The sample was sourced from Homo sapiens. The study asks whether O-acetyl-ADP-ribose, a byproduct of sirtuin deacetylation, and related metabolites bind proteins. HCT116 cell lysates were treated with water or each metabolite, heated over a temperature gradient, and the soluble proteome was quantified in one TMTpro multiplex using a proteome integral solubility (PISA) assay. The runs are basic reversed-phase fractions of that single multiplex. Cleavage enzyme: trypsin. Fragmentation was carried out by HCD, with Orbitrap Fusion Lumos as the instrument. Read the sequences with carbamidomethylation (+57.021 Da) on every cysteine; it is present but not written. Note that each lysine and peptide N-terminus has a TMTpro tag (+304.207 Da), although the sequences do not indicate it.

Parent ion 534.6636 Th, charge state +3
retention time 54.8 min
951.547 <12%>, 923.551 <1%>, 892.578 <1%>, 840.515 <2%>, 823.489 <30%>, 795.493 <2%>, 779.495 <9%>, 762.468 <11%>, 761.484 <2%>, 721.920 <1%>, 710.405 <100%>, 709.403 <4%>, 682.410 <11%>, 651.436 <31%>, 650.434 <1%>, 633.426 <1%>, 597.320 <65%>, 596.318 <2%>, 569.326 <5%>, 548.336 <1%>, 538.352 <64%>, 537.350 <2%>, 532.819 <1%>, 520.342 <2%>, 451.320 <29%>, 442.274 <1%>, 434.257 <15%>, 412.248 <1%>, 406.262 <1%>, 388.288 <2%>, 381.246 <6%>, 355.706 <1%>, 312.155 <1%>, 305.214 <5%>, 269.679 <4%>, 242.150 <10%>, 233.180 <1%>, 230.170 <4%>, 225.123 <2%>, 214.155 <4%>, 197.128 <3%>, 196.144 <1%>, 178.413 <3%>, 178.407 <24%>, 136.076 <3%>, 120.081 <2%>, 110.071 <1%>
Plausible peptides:
1. EYIIQLSK, probability 0.99
Modifications: only the fixed ones
Monoisotopic mass: 1600.9685 Da
Precursor mass error: +0.3 ppm
Share of listed intensity explained: 87%
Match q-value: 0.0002
Protein: Tumor necrosis factor alpha-induced protein 2 (TNFAIP2, Q03169)
Residues: 528-535
Organism: Homo sapiens
Measured neutral mass: 1600.969 Da
Stretches of unproven order: none
Explained peaks:
710.405 b3
597.320 b2
538.352 y2
651.436 y3
823.489 b4
451.320 y1
434.257 b1
951.547 b5
682.410 a3
762.468 y4-NH3
242.150 int IQ
779.495 y4
381.246 y4-H2O++
569.326 a2
305.214 intact tag
269.679 y2++
214.155 int IQ-CO
136.076 immonium Y
761.484 y4-H2O
795.493 a4
520.342 y2-H2O
892.578 y5
923.551 a5
633.426 y3-H2O
406.262 a1